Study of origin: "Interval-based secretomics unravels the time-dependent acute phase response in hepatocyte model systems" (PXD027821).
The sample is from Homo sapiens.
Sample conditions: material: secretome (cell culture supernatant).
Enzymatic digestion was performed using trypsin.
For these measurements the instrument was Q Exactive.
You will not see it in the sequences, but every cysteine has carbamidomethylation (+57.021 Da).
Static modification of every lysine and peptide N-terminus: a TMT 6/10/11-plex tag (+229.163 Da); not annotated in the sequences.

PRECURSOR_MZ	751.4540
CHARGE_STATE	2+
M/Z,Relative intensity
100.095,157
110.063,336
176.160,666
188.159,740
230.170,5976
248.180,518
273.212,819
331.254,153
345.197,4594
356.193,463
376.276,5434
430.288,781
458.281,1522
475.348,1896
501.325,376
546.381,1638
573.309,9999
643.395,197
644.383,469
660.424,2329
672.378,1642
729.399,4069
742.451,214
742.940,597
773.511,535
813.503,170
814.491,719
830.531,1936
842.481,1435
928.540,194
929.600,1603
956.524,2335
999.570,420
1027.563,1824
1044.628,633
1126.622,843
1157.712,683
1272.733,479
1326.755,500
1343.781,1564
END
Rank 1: DLDVGINAVK
P(correct): 99%
Elemental formula: C61[13C]8H118N14[15N]2O20; Error: +1.1 ppm; Matched intensity: 89%; Cleavages seen: 9 of 9; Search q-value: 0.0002; Neutral mass: 1500.893 Da; Stretches of unproven order: none
Labelled peaks: 376.276 y1; 475.348 y2; 546.381 y3; 660.424 y4; 773.511 y5; 830.531 y6; 929.600 y7; 1044.628 y8; 1157.712 y9; 345.197 b1; 458.281 b2; 573.309 b3; 672.378 b4; 729.399 b5; 842.481 b6; 956.524 b7; 1027.563 b8; 1126.622 b9; 643.395 y4-NH3; 813.503 y6-NH3; 430.288 a2; 644.383 a4; 814.491 a6; 999.570 a8; 742.451 precursor-H2O²⁺; 742.940 precursor-NH3²⁺; 356.193 internal GINA; 230.170 cleaved tag